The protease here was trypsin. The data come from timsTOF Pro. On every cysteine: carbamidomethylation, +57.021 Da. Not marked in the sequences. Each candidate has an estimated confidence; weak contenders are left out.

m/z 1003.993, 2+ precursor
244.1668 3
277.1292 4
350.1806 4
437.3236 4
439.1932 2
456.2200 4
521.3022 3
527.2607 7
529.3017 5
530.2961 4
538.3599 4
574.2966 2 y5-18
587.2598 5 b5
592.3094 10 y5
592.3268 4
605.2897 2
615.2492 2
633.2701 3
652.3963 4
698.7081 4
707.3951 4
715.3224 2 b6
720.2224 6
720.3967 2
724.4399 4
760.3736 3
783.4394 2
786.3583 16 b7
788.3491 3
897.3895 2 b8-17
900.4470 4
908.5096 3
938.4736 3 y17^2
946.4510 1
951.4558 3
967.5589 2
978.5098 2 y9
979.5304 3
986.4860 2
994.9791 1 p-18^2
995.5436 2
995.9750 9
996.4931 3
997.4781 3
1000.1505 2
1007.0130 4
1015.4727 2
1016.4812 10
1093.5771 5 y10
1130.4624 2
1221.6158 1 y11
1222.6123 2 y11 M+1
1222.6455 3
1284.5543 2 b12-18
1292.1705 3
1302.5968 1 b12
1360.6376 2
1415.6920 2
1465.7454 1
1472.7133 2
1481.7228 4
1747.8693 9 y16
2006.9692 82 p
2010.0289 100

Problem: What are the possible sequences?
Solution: MQQAQQAQDTATINSLMK
ID confidence: 0.90